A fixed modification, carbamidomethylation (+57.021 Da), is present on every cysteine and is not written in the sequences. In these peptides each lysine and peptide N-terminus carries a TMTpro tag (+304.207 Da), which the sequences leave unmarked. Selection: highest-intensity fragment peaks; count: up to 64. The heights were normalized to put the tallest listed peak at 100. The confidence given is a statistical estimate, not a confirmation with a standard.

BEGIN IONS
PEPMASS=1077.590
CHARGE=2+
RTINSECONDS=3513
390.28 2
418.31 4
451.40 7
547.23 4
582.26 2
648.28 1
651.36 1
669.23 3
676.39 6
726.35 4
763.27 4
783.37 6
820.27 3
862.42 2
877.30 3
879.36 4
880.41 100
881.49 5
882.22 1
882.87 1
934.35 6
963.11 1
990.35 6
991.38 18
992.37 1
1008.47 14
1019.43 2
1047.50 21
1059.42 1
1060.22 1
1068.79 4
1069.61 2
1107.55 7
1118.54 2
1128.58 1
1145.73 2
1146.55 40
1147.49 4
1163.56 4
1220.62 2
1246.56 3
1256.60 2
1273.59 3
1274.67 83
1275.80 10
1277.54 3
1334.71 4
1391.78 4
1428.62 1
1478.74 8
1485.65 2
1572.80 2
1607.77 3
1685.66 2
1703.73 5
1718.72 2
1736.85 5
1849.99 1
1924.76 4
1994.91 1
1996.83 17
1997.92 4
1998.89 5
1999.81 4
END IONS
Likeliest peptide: LEESGGGLVQPGGSMK
Estimated confidence: near certain
Intensity explained: 85%; Backbone bonds with an ion: 15 of 15; Neutral mass: 2153.165 Da; Residues whose order the peaks leave open: none
Assignments: 390.28 (a1); 418.31 (b1); 451.40 (y1); 547.23 (b2); 582.26 (y2); 651.36 (y3-H2O); 669.23 (y3); 676.39 (b3); 726.35 (y4); 763.27 (b4); 783.37 (y5); 820.27 (b5); 862.42 (y6-H2O); 877.30 (b6); 880.41 (y6); 881.49 (y6 isotope); 934.35 (b7); 991.38 (y7-NH3); 992.37 (y7-NH3 isotope); 1008.47 (y7); 1019.43 (a8); 1047.50 (b8); 1107.55 (y8); 1118.54 (a9); 1128.58 (b9-H2O); 1146.55 (b9); 1147.49 (b9 isotope); 1220.62 (y9); 1246.56 (a10); 1256.60 (b10-H2O); 1274.67 (b10); 1275.80 (b10 isotope); 1277.54 (y10); 1334.71 (y11); 1391.78 (y12); 1428.62 (b12); 1478.74 (y13); 1485.65 (b13); 1572.80 (b14); 1607.77 (y14); 1703.73 (b15); 1736.85 (y15)

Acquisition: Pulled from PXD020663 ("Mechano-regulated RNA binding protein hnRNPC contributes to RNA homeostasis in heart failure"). Species of origin: Homo sapiens. Proteolysis was carried out with trypsin. Peptides were fragmented with CID and the spectra were recorded on Orbitrap Fusion Lumos. Fragment masses are of low resolution, good to about 0.5 m/z.